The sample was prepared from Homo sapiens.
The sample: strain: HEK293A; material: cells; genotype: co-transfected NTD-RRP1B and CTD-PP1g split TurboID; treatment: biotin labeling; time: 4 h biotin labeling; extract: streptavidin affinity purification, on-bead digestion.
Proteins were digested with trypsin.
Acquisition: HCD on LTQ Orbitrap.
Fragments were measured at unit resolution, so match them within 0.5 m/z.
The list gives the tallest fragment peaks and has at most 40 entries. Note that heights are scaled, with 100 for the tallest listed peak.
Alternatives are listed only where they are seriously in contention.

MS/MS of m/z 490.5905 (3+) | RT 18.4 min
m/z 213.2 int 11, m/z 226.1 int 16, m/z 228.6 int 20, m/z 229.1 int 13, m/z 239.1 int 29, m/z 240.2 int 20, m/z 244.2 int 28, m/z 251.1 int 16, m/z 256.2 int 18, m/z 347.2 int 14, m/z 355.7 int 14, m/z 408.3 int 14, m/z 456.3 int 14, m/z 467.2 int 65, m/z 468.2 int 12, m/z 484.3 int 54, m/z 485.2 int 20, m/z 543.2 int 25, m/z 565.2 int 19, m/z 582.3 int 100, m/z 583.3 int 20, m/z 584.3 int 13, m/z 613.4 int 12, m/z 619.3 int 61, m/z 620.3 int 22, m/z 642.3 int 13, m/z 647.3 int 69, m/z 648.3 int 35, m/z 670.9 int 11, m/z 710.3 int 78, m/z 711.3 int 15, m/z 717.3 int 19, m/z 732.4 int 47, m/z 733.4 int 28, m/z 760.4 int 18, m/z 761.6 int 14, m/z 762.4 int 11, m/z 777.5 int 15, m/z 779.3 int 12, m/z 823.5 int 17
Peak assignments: 467.2 is y_3; 582.3 is y_4; 710.3 is y_5; 355.7 is y_5 2+; 823.5 is y_6; 256.2 is b_2; 484.3 is b_4; 647.3 is b_5; 760.4 is b_6; 565.2 is y_4-NH3; 239.1 is b_2-NH3; 456.3 is a_4; 468.2 is y_3 13C; 485.2 is b_4 13C; 583.3 is y_4 13C; 711.3 is y_5 13C
Call: VRPMYLKDYER
Match confidence: confident, 99%
Formula: C66H104N18O18S | Theoretical neutral mass: 1468.7497 Da | Mass error: +0.0 ppm | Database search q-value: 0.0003 | Source protein: Protein KRI1 homolog (KRI1, Q8N9T8) | Position in protein: 110-120 | Taxon: Homo sapiens | Precursor neutral mass: 1468.750 Da | Stretches of unproven order: V1-R2, P3-M4, Y9-R11